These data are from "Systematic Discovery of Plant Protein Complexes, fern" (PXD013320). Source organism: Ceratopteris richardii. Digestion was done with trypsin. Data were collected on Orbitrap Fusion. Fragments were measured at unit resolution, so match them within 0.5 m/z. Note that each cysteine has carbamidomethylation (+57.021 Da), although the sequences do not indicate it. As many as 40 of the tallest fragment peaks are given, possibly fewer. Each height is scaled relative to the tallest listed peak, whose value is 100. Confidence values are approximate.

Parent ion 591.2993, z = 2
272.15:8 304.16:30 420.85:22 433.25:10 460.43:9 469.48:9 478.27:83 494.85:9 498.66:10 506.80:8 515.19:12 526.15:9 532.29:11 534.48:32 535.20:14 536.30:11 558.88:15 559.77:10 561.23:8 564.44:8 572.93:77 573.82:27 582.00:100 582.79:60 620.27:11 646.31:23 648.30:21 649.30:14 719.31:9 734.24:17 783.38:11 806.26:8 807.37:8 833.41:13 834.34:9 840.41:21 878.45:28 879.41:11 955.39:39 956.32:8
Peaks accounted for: 304.16 (y2); 433.25 (y3); 532.29 (y4); 646.31 (y5); 783.38 (y6); 840.41 (y7); 420.85 (y7++); 955.39 (y8); 478.27 (y8++); 878.45 (b8); 582.00 (precursor-H2O++); 879.41 (b8 13C); 956.32 (y8 13C)
Possible identities:
1) LLDGHNVEER (99%)
Mods: none
Elemental formula: C49H80N16O18
Monoisotopic mass: 1180.5836 Da
Matched intensity: 47%
Cleavages seen: 7 of 9
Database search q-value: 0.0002
Protein's organism: Ceratopteris richardii
Order taken from the database: E9-R10